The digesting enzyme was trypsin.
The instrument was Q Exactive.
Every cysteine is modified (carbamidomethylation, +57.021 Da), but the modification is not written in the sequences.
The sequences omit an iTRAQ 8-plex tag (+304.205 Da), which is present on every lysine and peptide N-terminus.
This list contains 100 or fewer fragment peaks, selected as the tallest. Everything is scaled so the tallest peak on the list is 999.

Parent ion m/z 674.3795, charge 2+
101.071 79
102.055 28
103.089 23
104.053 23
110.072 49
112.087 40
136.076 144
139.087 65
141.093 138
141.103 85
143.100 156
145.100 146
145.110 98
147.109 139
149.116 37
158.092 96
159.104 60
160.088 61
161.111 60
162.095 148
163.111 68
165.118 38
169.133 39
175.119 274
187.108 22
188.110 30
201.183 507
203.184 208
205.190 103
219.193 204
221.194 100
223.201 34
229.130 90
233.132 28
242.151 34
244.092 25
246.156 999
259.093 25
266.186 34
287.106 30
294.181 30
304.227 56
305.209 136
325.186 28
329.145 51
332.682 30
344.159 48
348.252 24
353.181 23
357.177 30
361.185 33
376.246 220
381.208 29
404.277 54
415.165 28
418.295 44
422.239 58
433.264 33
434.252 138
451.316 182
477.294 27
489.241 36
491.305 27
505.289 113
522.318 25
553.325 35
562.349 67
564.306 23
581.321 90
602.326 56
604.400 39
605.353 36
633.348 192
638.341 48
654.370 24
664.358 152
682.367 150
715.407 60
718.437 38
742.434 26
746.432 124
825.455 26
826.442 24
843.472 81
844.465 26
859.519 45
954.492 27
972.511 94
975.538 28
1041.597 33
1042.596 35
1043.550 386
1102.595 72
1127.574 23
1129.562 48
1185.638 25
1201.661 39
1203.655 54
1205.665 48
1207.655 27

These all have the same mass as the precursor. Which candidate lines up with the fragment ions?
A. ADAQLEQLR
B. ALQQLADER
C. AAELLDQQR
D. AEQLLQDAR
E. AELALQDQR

Answer: D
Match counts for b and y ions: 3 for A, 3 for B, 3 for C, 15 for D and 6 for E.

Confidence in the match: 0.99
Ion assignments:
246.156 → y(2)
175.119 → y(1)
376.246 → b(1)
633.348 → b(3)
746.432 → b(4)
505.289 → b(2)
158.092 → y(1)-NH3
972.511 → y(8)
229.130 → y(2)-NH3
843.472 → y(7)
101.071 → immonium Q
1102.595 → b(7)
715.407 → y(6)
422.239 → y(7)^2
602.326 → y(5)
344.159 → y(3)-NH3
859.519 → b(5)
112.087 → immonium R-NH3
718.437 → a(4)
489.241 → y(4)
605.353 → a(3)
361.185 → y(3)
357.177 → int(LQD)
102.055 → immonium E
954.492 → y(8)-H2O
477.294 → a(2)
825.455 → y(7)-H2O
826.442 → y(7)-NH3
348.252 → a(1)